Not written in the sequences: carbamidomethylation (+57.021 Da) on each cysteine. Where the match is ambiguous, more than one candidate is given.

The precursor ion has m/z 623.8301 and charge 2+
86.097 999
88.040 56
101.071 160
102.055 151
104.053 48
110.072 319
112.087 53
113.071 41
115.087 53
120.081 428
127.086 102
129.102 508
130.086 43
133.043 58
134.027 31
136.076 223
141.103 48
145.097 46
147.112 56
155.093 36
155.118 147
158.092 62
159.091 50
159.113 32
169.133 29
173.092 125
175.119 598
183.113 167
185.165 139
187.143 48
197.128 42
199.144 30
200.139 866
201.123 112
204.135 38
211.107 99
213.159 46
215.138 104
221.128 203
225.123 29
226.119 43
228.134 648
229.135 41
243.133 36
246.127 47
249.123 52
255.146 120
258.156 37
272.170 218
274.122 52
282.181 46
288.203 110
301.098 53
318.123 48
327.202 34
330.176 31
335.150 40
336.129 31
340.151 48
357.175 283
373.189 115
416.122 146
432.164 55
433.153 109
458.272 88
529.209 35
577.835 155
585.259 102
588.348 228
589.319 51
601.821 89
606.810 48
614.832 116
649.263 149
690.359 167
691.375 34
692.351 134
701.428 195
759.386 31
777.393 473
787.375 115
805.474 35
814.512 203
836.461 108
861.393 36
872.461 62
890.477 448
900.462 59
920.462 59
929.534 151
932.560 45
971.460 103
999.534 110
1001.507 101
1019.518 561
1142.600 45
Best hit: NLELSTMSVPR (99%)
Mods: none
Molecular formula: C52H91N15O18S
Calculated mass: 1245.6387 Da
Precursor error: +5.6 ppm
Share of listed intensity explained: 50%
Backbone bonds with an ion: 7 of 10
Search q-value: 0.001
From protein: Homeobox domain-containing protein (DPMN_163819, A0A9D4EWJ1)
Position in protein: 302-312
Protein's organism: Dreissena polymorpha
Order taken from the database: N1-L2, T6-M7, S8-V9
Assignments:
86.10	imm L/I
102.06	imm E
104.05	imm M
112.09	imm R-NH3
158.09	y1-NH3
169.13	VP-CO internal
175.12	y1
183.11	LS-H2O internal
197.13	VP internal
200.14	a2
201.12	LS internal
211.11	b2-NH3
215.14	LE-CO internal
225.12	LE-H2O internal
228.13	b2
243.13	LE internal
255.15	y2-NH3
272.17	y2
340.15	b3-NH3
357.18	b3
458.27	y4
690.36	y6
759.39	y7-H2O
777.39	y7
872.46	y8-H2O
890.48	y8
1001.51	y9-H2O
1019.52	y9

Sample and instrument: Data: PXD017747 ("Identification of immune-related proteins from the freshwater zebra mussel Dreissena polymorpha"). The material is from Dreissena polymorpha. Cleavage enzyme: trypsin. Acquisition was done on Q Exactive HF.